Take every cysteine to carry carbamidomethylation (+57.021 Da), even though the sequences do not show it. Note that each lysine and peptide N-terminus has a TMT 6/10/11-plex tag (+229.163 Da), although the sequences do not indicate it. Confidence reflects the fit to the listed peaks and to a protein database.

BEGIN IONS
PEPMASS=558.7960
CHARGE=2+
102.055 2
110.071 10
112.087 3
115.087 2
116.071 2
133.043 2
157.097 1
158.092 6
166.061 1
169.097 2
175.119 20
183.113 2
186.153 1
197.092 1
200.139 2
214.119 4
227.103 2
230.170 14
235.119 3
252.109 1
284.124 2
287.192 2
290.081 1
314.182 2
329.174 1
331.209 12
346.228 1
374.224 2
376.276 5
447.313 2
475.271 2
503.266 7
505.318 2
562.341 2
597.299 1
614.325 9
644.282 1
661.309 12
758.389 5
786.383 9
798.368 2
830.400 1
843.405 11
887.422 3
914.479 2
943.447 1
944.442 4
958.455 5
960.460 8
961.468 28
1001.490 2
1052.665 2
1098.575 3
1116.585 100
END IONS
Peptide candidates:
#1 GSEGPQ[Deamidated]GVR, 99%
Molecular formula: C43[13C]4H78N13[15N]O17
Calculated monoisotopic mass: 1115.5774 Da
Precursor mass error: +0.0 ppm
Matched intensity: 63%
Bond coverage: 6 of 8
Taxon: Homo sapiens
Precursor neutral mass: 1115.577 Da
Fragment annotation: {"102.055": "immonium E", "112.087": "immonium R-NH3", "158.092": "y1-NH3", "175.119": "y1", "230.170": "tag ion", "284.124": "internal EGP", "287.192": "b1", "314.182": "y3-NH3", "331.209": "y3", "346.228": "a2", "374.224": "b2", "475.271": "a3", "503.266": "b3", "597.299": "y6-NH3", "614.325": "y6", "758.389": "a6", "786.383": "b6", "830.400": "y8", "843.405": "b7", "1116.585": "precursor"}

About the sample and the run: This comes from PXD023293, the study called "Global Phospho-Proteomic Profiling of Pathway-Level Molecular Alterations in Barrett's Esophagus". The sample analysed here came from Homo sapiens. Protease: trypsin. MS used: Q Exactive HF-X. Fragment peaks have been charge-reduced to 1+ wherever their charge could be determined.